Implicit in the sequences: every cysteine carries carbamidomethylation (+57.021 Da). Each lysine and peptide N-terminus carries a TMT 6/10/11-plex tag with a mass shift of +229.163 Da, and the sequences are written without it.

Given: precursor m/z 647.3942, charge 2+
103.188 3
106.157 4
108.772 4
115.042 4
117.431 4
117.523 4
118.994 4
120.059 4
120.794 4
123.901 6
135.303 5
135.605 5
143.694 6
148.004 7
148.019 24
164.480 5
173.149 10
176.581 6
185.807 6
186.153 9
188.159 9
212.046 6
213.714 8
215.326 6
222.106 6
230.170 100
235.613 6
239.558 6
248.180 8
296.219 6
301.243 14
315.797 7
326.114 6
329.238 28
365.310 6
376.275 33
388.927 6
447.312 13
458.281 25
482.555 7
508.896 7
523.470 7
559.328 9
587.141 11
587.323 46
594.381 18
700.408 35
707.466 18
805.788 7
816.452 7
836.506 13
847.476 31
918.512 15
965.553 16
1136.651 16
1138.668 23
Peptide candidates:
1) VEELFAK, confident
Chemical formula: C55[13C]8H102N10[15N]2O16; Theoretical neutral mass: 1292.7746 Da; Explained intensity: 58%; Bond coverage: 6 of 6; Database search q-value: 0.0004; Taxon: Mus musculus; Precursor neutral mass: 1292.774 Da; Stretches of unproven order: none
Fragment assignments: 230.170 is cleaved tag; 587.323 is b3; 700.408 is b4; 376.275 is y1; 847.476 is b5; 329.238 is b1; 458.281 is b2; 594.381 is y3; 707.466 is y4; 965.553 is y6; 918.512 is b6; 301.243 is a1; 836.506 is y5; 447.312 is y2; 559.328 is a3

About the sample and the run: The sample was prepared from Mus musculus. Recorded for this sample: strain: C57BL/6J; genotype: wild type. The protease here was trypsin. The spectra were recorded on Orbitrap Fusion Lumos.